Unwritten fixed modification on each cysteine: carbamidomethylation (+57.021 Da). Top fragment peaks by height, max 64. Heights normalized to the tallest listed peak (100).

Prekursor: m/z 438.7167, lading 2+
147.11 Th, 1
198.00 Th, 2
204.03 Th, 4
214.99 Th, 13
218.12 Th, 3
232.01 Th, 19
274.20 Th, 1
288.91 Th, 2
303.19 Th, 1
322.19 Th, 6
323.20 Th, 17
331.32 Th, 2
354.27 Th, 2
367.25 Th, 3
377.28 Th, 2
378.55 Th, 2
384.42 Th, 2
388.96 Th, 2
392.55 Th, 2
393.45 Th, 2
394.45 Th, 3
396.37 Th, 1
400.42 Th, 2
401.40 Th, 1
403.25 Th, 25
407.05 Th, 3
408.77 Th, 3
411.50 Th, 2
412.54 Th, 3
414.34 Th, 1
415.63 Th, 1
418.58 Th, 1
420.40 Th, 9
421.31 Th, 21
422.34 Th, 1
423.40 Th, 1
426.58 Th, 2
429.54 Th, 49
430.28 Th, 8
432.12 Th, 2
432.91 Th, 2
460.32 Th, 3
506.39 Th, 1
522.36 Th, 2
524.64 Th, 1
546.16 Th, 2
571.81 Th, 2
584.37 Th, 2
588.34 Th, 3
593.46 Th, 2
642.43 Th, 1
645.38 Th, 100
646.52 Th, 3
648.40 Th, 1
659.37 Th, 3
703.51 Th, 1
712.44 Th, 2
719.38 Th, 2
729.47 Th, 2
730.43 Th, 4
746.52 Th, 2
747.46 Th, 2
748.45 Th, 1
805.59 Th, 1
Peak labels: 204.03 -> a2 | 214.99 -> b2-NH3 | 218.12 -> y2 | 232.01 -> b2 | 323.20 -> y6++ | 331.32 -> y3 | 403.25 -> y7++ | 429.54 -> precursor-H2O++ | 460.32 -> y4 | 546.16 -> b5 | 588.34 -> y5 | 645.38 -> y6 | 646.52 -> y6 iso1 | 659.37 -> b6 | 730.43 -> b7
First choice: ACGQEIAK
How sure: near certain
Explained intensity: 67%; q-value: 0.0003; Observed mass: 875.419 Da; Order not shown by the fragments: none

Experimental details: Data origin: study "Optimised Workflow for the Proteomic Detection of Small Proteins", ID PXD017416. The sample is from Bacillus subtilis subsp. subtilis str. 168. Experimental condition: strain: 168 trp+; material: cells; extract: trypsin digest; method: LTQ Orbitrap Elite, CID. The sample was digested using trypsin. Fragmentation was done with CID. The fragment scans are low resolution (about ±0.5 m/z).